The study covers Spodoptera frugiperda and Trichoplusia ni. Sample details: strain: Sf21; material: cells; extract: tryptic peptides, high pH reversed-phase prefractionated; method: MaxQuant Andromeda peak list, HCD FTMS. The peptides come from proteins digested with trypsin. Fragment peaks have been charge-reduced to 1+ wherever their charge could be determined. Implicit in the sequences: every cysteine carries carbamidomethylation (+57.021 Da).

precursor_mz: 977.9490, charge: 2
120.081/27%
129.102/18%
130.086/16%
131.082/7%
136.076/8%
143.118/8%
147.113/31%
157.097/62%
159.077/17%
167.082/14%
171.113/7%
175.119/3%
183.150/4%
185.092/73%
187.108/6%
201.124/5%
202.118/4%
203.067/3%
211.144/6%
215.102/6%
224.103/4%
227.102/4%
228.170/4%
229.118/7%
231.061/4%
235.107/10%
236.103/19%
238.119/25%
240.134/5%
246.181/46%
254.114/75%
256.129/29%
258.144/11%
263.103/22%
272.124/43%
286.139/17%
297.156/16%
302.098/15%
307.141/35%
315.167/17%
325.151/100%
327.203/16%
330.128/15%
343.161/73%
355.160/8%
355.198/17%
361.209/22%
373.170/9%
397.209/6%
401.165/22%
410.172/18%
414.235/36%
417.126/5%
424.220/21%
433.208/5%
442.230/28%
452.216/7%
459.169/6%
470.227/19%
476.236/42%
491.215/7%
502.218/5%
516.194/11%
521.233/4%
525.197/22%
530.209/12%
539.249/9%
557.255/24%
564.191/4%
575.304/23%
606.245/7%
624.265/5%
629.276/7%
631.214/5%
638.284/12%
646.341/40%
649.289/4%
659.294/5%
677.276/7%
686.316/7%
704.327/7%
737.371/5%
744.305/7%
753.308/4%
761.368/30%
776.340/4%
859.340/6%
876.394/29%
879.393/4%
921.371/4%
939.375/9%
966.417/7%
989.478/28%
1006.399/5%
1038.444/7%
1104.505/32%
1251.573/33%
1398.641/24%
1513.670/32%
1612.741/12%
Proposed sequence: SPSAVDFFDIDDAVDDVK
Confidence: confident
PTMs: none; Molecular formula: C86H127N19O33; Calculated mass: 1953.8844 Da; Intensity explained: 83%; Cleavages seen: 16 of 17; Order not shown by the fragments: S1-P2
Ions assigned:
147.11  y1
246.18  y2
361.21  y3
476.24  y4
575.30  y5
646.34  y6
761.37  y7
876.39  y8
989.48  y9
1104.51  y10
1251.57  y11
1398.64  y12
1513.67  y13
1612.74  y14
185.09  b2
272.12  b3
343.16  b4
442.23  b5
557.26  b6
704.33  b7
966.42  b9
129.10  y1-H2O
130.09  y1-NH3
228.17  y2-H2O
167.08  b2-H2O
254.11  b3-H2O
325.15  b4-H2O
424.22  b5-H2O
539.25  b6-H2O
686.32  b7-H2O
157.10  a2
315.17  a4
414.24  a5
131.08  internal-SA-CO
143.12  internal-AV-CO
159.08  internal-SA
171.11  internal-AV
187.11  internal-VD-CO
201.12  internal-DI-CO
203.07  internal-DD-CO
215.10  internal-VD
229.12  internal-DI
231.06  internal-DD
235.11  internal-DF-CO
238.12  internal-PSA-H2O
240.13  internal-SAV-H2O
256.13  internal-PSA
258.14  internal-SAV
263.10  internal-DF
286.14  internal-AVD
302.10  internal-DDA
330.13  internal-VDD
355.20  internal-PSAV
373.17  internal-SAVD
401.17  internal-DDAV
410.17  internal-DFF
433.21  internal-AVDF
459.17  internal-DIDD
470.23  internal-PSAVD
491.22  internal-FDID
525.20  internal-DFFD
120.08  Imm-F